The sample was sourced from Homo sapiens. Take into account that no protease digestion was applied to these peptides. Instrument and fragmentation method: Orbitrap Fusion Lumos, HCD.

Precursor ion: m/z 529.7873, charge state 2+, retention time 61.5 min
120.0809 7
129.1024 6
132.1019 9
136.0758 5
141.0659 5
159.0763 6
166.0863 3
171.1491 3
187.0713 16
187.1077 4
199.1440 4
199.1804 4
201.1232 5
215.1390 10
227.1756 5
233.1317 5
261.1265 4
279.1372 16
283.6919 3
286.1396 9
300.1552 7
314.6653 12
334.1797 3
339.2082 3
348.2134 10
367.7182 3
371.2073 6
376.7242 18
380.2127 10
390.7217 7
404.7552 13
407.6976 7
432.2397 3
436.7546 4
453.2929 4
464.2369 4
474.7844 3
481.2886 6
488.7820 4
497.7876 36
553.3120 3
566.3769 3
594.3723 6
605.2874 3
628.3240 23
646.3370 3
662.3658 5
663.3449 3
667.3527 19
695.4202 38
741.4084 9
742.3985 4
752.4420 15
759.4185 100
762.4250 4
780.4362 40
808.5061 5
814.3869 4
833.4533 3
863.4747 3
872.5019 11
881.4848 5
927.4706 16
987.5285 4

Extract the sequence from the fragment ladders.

For precursor m/z 529.7873 and charge 2+: neutral mass 1057.560 Da.

y series, read from the C-terminus, starting from water plus a proton (19.018):
y1 132.1019: +113.0841 = L/I
y2 279.1372: +147.0353 = M(+15.99)
y? 662.3658: +383.2286 = an unresolved gap
y? 759.4185: +97.0527 = P
y? 872.5019: +113.0834 = L/I
y? 987.5285: +115.0266 = D
From the last y ion to the intact peptide (MH+): 71.04 = A

Reading the b ions from the N-terminus, with a proton (1.007) as the start:
b? 187.0713: +186.0640 = possibly W, or A + D, or E + G
b? 300.1552: +113.0839 = L/I
b? 553.3120: +253.1568 = possibly P + R
b? 667.3527: +114.0407 = N
b? 780.4362: +113.0835 = L/I
b? 927.4706: +147.0344 = M(+15.99)
(MH+ - H2O) less the final b ion: 113.09 = L/I

The complement of y 662.3658 lies 156.10 from b 553.3120: R

The matched sequence, ADLPRNIM[Oxidation]L, has a theoretical mass of 1057.559 Da. Telling L from I takes more than these masses.

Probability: 0.99
Marked peaks: 759.4185 is y6; 780.4362 is b7; 695.4202 is y6-CH4SO; 497.7876 is parent-CH4SO 2+; 628.3240 is int. PRNIM[Oxidation]; 667.3527 is b6; 927.4706 is b8; 279.1372 is y2; 187.0713 is b2; 752.4420 is a7; 404.7552 is y7-CH4SO 2+; 872.5019 is y7; 348.2134 is y6-CH4SO 2+; 215.1390 is y2-CH4SO; 380.2127 is y6 2+; 132.1019 is y1; 300.1552 is b3; 390.7217 is b7 2+; 481.2886 is int. LPRN; 159.0763 is a2; 662.3658 is y5; 808.5061 is y7-CH4SO; 987.5285 is y8; 742.3985 is y6-NH3; 762.4250 is b7-H2O; 464.2369 is b8 2+; 261.1265 is y2-H2O; 436.7546 is y7 2+; 863.4747 is b8-CH4SO; 553.3120 is b5; 334.1797 is b6 2+